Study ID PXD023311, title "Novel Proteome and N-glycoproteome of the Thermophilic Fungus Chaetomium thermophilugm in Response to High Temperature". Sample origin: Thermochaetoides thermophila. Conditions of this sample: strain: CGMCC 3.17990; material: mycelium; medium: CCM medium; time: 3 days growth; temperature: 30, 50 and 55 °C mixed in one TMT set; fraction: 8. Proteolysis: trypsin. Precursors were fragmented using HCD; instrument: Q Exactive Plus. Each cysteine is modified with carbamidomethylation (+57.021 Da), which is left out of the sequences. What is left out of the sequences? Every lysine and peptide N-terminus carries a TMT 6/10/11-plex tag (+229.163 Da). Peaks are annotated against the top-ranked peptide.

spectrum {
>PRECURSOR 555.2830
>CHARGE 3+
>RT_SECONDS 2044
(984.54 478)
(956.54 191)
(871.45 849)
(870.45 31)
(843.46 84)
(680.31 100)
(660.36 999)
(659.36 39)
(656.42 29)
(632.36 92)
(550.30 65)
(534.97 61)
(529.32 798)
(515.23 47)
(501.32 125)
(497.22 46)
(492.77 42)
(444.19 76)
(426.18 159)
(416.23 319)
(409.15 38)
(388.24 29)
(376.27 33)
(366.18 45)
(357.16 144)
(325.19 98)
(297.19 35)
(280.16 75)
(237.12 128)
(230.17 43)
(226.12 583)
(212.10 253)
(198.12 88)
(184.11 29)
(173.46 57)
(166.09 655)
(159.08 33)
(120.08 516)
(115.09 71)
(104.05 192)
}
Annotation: [(104.05, "immonium M"), (120.08, "immonium F"), (159.08, "internal SA"), (166.09, "y1"), (184.11, "internal PN-28"), (198.12, "internal PQ-28"), (212.10, "internal PN"), (226.12, "internal PQ"), (230.17, "cleaved tag"), (237.12, "y2"), (325.19, "internal PNI"), (357.16, "internal PQM"), (388.24, "a2"), (416.23, "b2"), (444.19, "internal PQMS"), (501.32, "a3"), (515.23, "internal PQMSA"), (529.32, "b3"), (550.30, "internal PNIPQ"), (632.36, "a4"), (660.36, "b4"), (680.31, "y6"), (843.46, "a6"), (871.45, "b6"), (956.54, "a7"), (984.54, "b7")]
Top candidate: GEIMPNIPQMSAF
ID confidence: 0.99
Mods: only the fixed ones
Chemical formula: C71[13C]4H119N16[15N]O21S2
Calculated mass: 1662.8312 Da
Explained intensity: 90%
Cleavages seen: 7 of 12
From protein: Maltose/maltodextrin-binding periplasmic protein (malE, P0AEX9)
Organism: Escherichia coli